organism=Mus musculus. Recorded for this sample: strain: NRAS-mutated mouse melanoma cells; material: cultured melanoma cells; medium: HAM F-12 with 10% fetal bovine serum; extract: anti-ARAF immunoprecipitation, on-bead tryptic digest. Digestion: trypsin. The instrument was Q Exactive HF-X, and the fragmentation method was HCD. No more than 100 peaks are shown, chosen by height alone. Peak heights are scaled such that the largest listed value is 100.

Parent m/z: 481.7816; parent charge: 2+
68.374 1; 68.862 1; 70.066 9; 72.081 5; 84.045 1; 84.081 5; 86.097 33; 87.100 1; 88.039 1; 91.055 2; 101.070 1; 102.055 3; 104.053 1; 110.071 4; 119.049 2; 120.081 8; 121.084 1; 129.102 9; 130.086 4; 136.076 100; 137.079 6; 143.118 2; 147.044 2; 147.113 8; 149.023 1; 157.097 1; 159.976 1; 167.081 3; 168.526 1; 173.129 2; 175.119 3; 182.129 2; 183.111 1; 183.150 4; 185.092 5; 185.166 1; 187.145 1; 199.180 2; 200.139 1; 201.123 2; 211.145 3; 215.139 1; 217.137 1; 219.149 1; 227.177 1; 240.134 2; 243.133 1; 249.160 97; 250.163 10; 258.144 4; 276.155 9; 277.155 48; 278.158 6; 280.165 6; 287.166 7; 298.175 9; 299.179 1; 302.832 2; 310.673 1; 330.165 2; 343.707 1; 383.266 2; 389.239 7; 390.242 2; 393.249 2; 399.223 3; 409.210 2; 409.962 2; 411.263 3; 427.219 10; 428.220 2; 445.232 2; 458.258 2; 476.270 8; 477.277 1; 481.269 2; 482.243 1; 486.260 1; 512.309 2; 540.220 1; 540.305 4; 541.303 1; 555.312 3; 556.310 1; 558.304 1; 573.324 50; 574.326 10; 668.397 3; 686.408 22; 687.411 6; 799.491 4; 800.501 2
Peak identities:
m/z 147.113: y1 +K
m/z 276.155: y2 +E
m/z 389.239: y3 +L
m/z 476.270: y4 +S
m/z 573.324: y5 +P
m/z 287.166: y5++
m/z 686.408: y6 +L
m/z 343.707: y6++
m/z 799.491: y7 +L
m/z 277.155: b2 +YL
m/z 129.102: y1-H2O
m/z 130.086: y1-NH3
m/z 258.144: y2-H2O
m/z 458.258: y4-H2O
m/z 555.312: y5-H2O
m/z 668.397: y6-H2O
m/z 249.160: a2
m/z 157.097: internal PS-CO
m/z 167.081: internal PS-H2O
m/z 173.129: internal SL-CO
m/z 183.111: internal SL-H2O
m/z 183.150: internal LP-CO
m/z 185.092: internal PS
m/z 199.180: internal LL-CO
m/z 201.123: internal SL
m/z 211.145: internal LP
m/z 215.139: internal LE-CO
m/z 227.177: internal LL
m/z 243.133: internal LE
m/z 280.165: internal LPS-H2O
m/z 298.175: internal LPS
m/z 330.165: internal SLE
m/z 411.263: internal LLPS
m/z 427.219: internal PSLE
m/z 70.066: imm. P
m/z 84.045: imm. E-H2O
m/z 84.081: imm. K-NH3
m/z 86.097: imm. L/I
m/z 102.055: imm. E
m/z 136.076: imm. Y
m/z 87.100: imm. L/I 13C
m/z 137.079: imm. Y 13C
m/z 250.163: a2 13C
m/z 278.158: b2 13C
m/z 299.179: internal LPS 13C
m/z 390.242: y3 13C
m/z 428.220: internal PSLE 13C
m/z 477.277: y4 13C
m/z 556.310: y5-H2O 13C
m/z 574.326: y5 13C
m/z 687.411: y6 13C
m/z 800.501: y7 13C
Possible peptides:
- YLLPSLEK: 99%
Modified residues: none | Calculated mass: 961.5484 Da | Mass error: +0.2 ppm | Explained intensity: 88% | Backbone bonds with an ion: 7 of 7 | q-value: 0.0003 | Protein: Caspase activity and apoptosis inhibitor 1 (Caap1, Q8VDY9) | Position in protein: 85-92 | Taxon: Mus musculus | Precursor neutral mass: 961.549 Da